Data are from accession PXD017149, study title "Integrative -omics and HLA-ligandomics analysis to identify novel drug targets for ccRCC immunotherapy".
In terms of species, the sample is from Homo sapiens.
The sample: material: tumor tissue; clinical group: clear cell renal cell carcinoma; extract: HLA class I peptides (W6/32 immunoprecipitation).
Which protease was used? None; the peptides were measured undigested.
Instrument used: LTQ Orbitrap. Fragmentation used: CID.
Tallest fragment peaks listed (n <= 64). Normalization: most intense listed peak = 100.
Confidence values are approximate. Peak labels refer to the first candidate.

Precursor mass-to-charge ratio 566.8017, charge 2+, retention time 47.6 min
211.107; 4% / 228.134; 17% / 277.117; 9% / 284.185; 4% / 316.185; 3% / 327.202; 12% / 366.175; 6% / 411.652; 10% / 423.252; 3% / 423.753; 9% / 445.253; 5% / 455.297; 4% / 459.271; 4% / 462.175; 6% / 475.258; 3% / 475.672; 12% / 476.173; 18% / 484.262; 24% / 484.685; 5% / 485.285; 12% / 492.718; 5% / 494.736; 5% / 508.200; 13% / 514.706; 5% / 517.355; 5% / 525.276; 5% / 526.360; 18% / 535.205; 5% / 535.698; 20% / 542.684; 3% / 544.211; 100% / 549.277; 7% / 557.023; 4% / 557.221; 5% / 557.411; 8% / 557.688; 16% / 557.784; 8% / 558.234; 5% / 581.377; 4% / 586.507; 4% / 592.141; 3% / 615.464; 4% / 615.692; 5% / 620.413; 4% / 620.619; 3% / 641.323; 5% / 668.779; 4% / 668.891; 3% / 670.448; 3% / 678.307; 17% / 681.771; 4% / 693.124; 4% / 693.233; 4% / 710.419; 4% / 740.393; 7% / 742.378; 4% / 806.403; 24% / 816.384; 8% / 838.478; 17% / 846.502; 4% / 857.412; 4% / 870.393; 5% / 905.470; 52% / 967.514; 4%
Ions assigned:
  905.47 y(8)
  806.40 y(7)
  484.26 b(9)++
  678.31 y(6)
  838.48 b(8)
  228.13 b(2)
  327.20 b(3)
  277.12 y(2)-H2O
  211.11 b(2)-NH3
  710.42 b(7)
  455.30 b(4)
  967.51 b(9)
  475.26 b(9)-H2O++
Putative IDs:
- VQVKGPTQEF	confident, 99%
Theoretical neutral mass: 1131.5924 Da
Intensity explained: 31%
Bonds covered: 6 of 9
Protein: Alpha-2-macroglobulin (A2M, P01023)
Protein's organism: Homo sapiens
Neutral mass: 1131.589 Da